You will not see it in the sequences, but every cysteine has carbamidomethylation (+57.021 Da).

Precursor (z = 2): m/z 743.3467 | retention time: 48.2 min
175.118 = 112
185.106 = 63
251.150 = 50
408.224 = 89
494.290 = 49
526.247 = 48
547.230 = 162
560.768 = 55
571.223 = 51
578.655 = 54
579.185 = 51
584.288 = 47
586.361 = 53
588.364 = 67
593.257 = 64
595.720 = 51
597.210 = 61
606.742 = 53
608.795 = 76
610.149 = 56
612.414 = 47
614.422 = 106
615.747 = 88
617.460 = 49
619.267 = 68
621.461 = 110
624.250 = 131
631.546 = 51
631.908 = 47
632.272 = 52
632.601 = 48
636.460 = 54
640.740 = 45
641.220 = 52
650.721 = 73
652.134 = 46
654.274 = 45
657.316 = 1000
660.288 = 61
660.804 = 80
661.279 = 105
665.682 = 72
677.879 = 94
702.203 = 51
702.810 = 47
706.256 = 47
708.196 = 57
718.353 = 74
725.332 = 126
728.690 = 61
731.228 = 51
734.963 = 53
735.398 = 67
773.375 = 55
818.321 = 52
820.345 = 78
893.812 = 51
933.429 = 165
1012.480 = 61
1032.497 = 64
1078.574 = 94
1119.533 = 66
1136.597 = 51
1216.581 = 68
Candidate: GDPPSVLCIPCDR, near certain
Modified residues: only the fixed ones
Chemical formula: C61H100N18O21S2
Theoretical neutral mass: 1484.6752 Da
Explained intensity: 34%
Bonds covered: 8 of 12
Residues whose order the peaks leave open: G1-D2, C8-I9, P10-D12
Assigned peaks:
657.316  y11++
933.429  y7
547.230  y4
175.118  y1
820.345  y6
608.795  y10++
1216.581  y10
1119.533  y9
1032.497  y8

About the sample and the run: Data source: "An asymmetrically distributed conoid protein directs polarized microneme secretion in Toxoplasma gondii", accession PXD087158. Organism of origin: Toxoplasma gondii ME49. Conditions of this sample: extract: streptavidin enrichment of biotinylated proteins, in-gel tryptic digest. Cleaved with trypsin.